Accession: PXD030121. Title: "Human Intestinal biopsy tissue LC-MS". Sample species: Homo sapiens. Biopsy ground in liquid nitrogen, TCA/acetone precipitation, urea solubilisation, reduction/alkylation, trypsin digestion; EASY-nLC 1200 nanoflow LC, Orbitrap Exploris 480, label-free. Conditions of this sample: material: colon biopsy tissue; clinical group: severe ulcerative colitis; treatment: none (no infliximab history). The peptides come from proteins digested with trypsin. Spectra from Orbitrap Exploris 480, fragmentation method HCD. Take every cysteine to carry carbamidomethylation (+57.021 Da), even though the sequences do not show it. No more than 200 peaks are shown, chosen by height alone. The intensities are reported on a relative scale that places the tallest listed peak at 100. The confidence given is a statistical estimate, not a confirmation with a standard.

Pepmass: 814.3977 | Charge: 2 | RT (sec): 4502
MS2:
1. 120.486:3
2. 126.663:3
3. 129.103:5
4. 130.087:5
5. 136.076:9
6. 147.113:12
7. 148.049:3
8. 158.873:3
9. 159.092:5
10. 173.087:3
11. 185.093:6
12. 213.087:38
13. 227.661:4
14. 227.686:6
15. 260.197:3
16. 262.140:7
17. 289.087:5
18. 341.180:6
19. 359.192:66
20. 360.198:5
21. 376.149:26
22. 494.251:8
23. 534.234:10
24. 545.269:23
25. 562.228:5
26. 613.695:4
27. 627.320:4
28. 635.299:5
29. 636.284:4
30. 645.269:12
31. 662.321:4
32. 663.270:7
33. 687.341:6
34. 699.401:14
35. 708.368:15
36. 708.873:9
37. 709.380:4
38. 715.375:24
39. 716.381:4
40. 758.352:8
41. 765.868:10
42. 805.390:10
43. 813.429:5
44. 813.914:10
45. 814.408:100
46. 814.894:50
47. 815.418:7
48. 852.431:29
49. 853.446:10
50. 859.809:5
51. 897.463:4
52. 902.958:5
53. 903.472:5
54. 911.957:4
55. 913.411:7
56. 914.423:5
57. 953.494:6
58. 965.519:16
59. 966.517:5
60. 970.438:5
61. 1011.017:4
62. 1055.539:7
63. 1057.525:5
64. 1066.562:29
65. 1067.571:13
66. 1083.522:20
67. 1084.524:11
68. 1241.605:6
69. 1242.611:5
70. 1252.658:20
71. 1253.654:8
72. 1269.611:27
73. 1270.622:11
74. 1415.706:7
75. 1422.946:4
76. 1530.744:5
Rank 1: PDYWTIHGLWPDK
Probability: 0.99
Chemical formula: C79H106N18O20
Error: -1.4 ppm
Backbone bonds with an ion: 12 of 12
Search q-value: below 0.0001
Peak identities: 147.113: y1, 262.140: y2, 359.192: y3, 545.269: y4, 715.375: y6, 852.431: y7, 965.519: y8, 1066.562: y9, 1252.658: y10, 1415.706: y11, 708.368: y11++, 1530.744: y12, 765.868: y12++, 213.087: b2, 376.149: b3, 562.228: b4, 663.270: b5, 913.411: b7, 970.438: b8, 1083.522: b9, 1269.611: b10, 635.299: b10++, 129.103: y1-H2O, 130.087: y1-NH3, 341.180: y3-H2O, 645.269: b5-H2O, 758.352: b6-H2O, 185.093: a2, 534.234: a4, 1241.605: a10, 805.390: prec-H2O++, 494.251: internal-HGLW, 136.076: imm Y, 159.092: imm W, 360.198: y3 13C, 708.873: y11++ 13C, 709.380: y11++ 13C2, 716.381: y6 13C, 914.423: b7 13C, 966.517: y8 13C, 1067.571: y9 13C, 1084.524: b9 13C, 1242.611: a10 13C, 1253.654: y10 13C, 1270.622: b10 13C